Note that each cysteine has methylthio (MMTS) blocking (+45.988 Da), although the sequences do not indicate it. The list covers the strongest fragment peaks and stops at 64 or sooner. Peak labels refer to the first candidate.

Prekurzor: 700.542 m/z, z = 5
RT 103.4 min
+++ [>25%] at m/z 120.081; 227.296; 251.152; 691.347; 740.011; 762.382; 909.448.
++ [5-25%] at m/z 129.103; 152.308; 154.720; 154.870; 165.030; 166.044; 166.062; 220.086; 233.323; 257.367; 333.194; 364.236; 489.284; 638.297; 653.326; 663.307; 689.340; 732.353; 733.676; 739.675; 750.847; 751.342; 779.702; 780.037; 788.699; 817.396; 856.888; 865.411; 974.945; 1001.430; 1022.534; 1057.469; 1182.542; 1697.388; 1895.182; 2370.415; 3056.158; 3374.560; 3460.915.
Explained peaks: y_2 +WK = 333.194, y_4 +GV = 489.284, y_6 +SD = 691.347, y_7 +A = 762.382, y_8 +F = 909.448, y_9 +L = 1022.534, b_2 +IH = 251.152, b_3 +L = 364.236, b_6 +SSD = 653.326, b_8 +PD = 865.411, b_19+++ = 739.675, b_20++ +F = 1182.542, b_20+++ = 788.699, y_1-H2O = 129.103, F immonium = 120.081, b_19+++ 13C = 740.011
Rank 1: IHLSSDPDIRDENIDHETEFILFASDGVWK (strong)
PTMs: none; Molecular formula: C156H232N40O52; Cleavages seen: 12 of 29; Precursor neutral mass: 3497.674 Da

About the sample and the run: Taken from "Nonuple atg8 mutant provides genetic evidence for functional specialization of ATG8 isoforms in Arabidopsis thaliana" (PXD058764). The sample was obtained from Arabidopsis thaliana. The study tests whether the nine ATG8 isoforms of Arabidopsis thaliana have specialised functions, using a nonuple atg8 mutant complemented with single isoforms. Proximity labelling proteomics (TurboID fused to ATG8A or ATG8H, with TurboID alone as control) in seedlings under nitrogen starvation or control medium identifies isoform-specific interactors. Recorded for this sample: strain: Col-0; material: seedlings, 7-day-old; extract: streptavidin pull-down of biotinylated proteins, on-bead trypsin digest. Digestion enzyme: trypsin. Tandem mass spectra were obtained on Orbitrap Exploris 480 by means of HCD fragmentation.